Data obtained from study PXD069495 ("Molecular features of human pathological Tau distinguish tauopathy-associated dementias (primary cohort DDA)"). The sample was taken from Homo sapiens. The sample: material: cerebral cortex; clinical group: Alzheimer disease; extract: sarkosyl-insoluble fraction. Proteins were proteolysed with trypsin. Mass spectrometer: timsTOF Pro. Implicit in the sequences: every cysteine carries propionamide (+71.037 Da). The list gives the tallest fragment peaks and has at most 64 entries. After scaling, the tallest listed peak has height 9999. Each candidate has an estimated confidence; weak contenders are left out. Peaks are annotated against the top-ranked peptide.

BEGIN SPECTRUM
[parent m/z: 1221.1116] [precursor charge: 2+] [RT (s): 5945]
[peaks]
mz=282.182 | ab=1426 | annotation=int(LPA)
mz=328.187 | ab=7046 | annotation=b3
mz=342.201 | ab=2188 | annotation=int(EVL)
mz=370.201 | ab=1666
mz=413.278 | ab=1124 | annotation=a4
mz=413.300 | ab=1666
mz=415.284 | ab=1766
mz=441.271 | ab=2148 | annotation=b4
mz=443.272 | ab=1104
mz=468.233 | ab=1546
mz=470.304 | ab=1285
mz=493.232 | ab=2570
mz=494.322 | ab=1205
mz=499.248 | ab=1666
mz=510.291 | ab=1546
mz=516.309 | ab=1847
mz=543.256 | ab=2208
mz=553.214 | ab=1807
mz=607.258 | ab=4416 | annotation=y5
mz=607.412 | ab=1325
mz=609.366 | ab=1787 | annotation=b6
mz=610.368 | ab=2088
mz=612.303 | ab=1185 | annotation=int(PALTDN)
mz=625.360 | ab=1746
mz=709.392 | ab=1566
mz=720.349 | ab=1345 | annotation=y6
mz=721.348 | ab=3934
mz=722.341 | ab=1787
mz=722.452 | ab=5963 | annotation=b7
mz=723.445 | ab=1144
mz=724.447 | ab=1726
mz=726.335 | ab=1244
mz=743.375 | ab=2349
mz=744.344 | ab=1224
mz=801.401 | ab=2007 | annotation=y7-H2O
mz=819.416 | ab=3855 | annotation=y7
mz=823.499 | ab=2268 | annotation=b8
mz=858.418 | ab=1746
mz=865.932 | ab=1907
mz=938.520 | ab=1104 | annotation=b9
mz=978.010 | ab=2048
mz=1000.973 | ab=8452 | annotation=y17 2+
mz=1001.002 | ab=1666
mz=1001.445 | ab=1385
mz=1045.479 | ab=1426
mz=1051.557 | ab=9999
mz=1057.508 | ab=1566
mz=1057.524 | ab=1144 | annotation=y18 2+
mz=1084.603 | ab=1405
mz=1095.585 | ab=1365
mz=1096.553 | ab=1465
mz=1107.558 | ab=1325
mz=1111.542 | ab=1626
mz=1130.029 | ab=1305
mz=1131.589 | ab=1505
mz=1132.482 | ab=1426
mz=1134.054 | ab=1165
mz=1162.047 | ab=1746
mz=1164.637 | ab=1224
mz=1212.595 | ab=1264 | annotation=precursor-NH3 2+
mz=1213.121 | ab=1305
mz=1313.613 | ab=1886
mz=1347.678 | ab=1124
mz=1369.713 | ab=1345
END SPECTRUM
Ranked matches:
#1 VEVLPALTDNYMYLVIDDETK [0.90]
Modified residues: none; Elemental formula: C110H173N23O37S; Bond coverage: 9 of 20; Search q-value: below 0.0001; From protein: Hydroxyacylglutathione hydrolase, mitochondrial (HAGH, Q16775); Taxon: Homo sapiens; Stretches of unproven order: V1-V3, P5-A6, N10-L14, D17-K21